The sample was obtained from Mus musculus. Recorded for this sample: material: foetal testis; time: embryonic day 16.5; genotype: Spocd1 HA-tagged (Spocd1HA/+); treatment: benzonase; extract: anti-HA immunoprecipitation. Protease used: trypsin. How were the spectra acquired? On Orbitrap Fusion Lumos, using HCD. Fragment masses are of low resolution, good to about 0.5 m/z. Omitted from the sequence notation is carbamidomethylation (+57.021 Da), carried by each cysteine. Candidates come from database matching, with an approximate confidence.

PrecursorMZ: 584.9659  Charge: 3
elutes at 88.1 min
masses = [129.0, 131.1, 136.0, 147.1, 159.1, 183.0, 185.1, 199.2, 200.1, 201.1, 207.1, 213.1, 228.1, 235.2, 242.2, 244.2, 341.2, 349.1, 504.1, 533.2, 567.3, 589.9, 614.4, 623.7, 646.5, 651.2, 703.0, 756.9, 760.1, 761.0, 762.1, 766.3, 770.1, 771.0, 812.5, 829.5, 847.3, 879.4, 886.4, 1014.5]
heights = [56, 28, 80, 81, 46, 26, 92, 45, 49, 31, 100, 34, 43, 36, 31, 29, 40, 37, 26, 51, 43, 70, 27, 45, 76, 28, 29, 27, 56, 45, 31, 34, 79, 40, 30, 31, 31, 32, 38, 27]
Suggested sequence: AYNILIGELDCSKEK
How sure: very high, 99%
PTMs: only the fixed ones | Mass error: -0.3 ppm | Explained intensity: 43% | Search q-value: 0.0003 | Protein match: Gametogenetin-binding protein 2 (Ggnbp2, Q5SV77) | Organism: Mus musculus | Order not fixed by the main ion series: A1-Y2, G7-E8, C11-E14
Peak assignments: 129.0 -> y1-H2O+, 136.0 -> Imm-Y, 147.1 -> y1+, 207.1 -> a2+, 235.2 -> b2+, 349.1 -> b3+, 533.2 -> y9++, 589.9 -> y10++, 646.5 -> y11++, 651.2 -> y5+, 703.0 -> y12++, 760.1 -> y13++, 766.3 -> y6+, 879.4 -> y7+